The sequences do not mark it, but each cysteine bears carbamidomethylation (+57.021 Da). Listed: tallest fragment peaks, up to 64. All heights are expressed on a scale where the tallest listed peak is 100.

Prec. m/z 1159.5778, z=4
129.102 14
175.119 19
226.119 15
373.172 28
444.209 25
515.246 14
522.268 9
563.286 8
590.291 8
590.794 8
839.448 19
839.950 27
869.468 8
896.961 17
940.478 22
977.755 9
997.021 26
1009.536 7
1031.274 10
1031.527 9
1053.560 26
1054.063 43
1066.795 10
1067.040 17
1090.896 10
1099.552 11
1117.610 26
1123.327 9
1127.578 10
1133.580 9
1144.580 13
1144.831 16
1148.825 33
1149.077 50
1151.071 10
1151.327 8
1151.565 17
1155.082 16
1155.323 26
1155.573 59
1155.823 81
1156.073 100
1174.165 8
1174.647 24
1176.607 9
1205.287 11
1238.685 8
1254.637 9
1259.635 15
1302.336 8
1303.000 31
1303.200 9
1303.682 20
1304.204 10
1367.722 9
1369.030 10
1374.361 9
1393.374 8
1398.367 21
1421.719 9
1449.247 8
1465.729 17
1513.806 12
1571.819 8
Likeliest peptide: [+43.0058]-SLEAASEKYSEKEDKYEEEIKLLSDKLKEAETRAEFAER
Confidence: confident
Other contenders: -
Elemental formula: C200H320N52O74 | Calculated mass: 4634.2875 Da | Precursor mass error: -1.2 ppm | Intensity explained: 61% | Bonds covered: 21 of 38 | Taxon: Homo sapiens | Stretches of unproven order: S1-E3, S6-E7, S10-K15, K26-E29, E31-E35, F36-E38
Peak assignments:
129.102 14 unassigned
175.119 19 y(1)
226.119 15 b(2)-H2O
373.172 28 b(3)
444.209 25 b(4)
515.246 14 b(5)
522.268 9 y(4)
563.286 8 unassigned
590.291 8 y(10)++
590.794 8 y(10)++ isotope
839.448 19 y(14)++
839.950 27 y(14)++ isotope
869.468 8 unassigned
896.961 17 y(15)++
940.478 22 y(16)++
977.755 9 unassigned
997.021 26 y(17)++
1009.536 7 unassigned
1031.274 10 unassigned
1031.527 9 unassigned
1053.560 26 y(18)++
1054.063 43 y(18)++ isotope
1066.795 10 unassigned
1067.040 17 unassigned
1090.896 10 unassigned
1099.552 11 unassigned
1117.610 26 y(19)++
1123.327 9 unassigned
1127.578 10 unassigned
1133.580 9 unassigned
1144.580 13 unassigned
1144.831 16 unassigned
1148.825 33 unassigned
1149.077 50 unassigned
1151.071 10 unassigned
1151.327 8 unassigned
1151.565 17 unassigned
1155.082 16 precursor-H2O++++
1155.323 26 precursor-NH3++++
1155.573 59 precursor-NH3++++ isotope
1155.823 81 precursor-NH3++++ 2nd isotope
1156.073 100 precursor-NH3++++ 3rd isotope
1174.165 8 y(20)++
1174.647 24 unassigned
1176.607 9 b(30)+++
1205.287 11 y(30)+++
1238.685 8 y(21)++
1254.637 9 unassigned
1259.635 15 y(31)+++
1302.336 8 y(32)+++
1303.000 31 unassigned
1303.200 9 y(22)++
1303.682 20 unassigned
1304.204 10 unassigned
1367.722 9 y(23)++
1369.030 10 unassigned
1374.361 9 y(34)+++
1393.374 8 unassigned
1398.367 21 unassigned
1421.719 9 y(36)+++
1449.247 8 y(24)++
1465.729 17 unassigned
1513.806 12 unassigned
1571.819 8 unassigned

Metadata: The sample analysed here came from Homo sapiens. Recorded for this sample: clinical group: histologically normal; time: fetal; material: ovary; extract: basic reversed-phase peptide fractionation; method: basic reversed-phase fractionation, LTQ Orbitrap Elite; fraction: 07. Cleavage enzyme: trypsin. Fragmentation was done with HCD.